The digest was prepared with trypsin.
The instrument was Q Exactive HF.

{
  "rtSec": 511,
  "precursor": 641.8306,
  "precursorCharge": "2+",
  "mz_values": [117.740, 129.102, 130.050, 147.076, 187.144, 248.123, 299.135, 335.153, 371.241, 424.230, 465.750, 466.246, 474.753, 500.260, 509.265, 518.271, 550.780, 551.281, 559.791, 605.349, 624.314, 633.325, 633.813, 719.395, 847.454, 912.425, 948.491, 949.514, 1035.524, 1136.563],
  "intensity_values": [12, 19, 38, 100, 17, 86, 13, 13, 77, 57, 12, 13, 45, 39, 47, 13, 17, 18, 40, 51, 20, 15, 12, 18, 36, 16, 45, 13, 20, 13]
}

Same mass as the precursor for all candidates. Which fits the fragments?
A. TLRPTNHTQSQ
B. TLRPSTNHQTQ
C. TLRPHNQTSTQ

C, sequence TLRPHNQTSTQ. Matched b and y ions stand at 4 for A, 7 for B and 14 for C.

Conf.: secure
Assignments: 147.076 = y1 | 248.123 = y2 | 371.241 = b3 | 424.230 = b7 2+ | 605.349 = b5 | 509.265 = b9-H2O 2+ | 948.491 = b8 | 474.753 = b8 2+ | 559.791 = b10-H2O 2+ | 130.050 = y1-NH3 | 847.454 = b7 | 1035.524 = b9 | 719.395 = b6 | 187.144 = a2 | 912.425 = y8 | 633.325 = parent-NH3 2+ | 518.271 = b9 2+ | 335.153 = y3 | 1136.563 = b10 | 466.246 = b8-NH3 2+ | 465.750 = b8-H2O 2+